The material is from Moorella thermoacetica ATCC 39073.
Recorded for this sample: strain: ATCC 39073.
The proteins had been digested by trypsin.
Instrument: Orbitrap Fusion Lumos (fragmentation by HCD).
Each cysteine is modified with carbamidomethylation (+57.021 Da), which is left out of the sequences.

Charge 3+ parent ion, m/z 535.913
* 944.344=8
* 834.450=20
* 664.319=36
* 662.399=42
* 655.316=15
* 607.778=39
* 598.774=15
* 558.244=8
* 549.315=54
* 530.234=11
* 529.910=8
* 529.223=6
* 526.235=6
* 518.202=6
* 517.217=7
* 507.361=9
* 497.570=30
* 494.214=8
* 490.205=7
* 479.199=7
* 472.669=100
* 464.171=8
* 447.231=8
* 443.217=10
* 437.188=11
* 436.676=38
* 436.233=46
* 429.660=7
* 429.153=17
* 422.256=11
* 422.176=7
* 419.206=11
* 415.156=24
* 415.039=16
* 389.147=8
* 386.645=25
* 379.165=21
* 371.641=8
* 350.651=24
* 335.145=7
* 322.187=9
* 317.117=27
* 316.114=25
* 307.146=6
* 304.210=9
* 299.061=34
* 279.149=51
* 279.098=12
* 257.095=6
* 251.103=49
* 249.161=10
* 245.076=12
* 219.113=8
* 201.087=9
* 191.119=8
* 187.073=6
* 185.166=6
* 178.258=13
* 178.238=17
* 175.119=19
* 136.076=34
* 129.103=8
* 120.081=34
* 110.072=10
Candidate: DYIVQDGDIINFR with a calcium ion in place of two protons (+37.947 Da); the site is not settled [fairly confident]
Observed mass: 1604.717 Da
Peak assignments:
m/z 175.119: y1
m/z 322.187: y2
m/z 436.233: y3
m/z 549.315: y4
m/z 662.399: y5
m/z 834.450: y7
m/z 494.214: y8^2
m/z 558.244: y9^2
m/z 607.778: y10^2
m/z 664.319: y11^2
m/z 443.217: y11^3
m/z 497.570: y12^3
m/z 279.098: b2
m/z 419.206: y3-NH3
m/z 598.774: y10-H2O^2
m/z 655.316: y11-H2O^2
m/z 251.103: a2
m/z 529.910: p-H2O^3
m/z 530.234: p-NH3^3
m/z 120.081: imm(F)
m/z 136.076: imm(Y)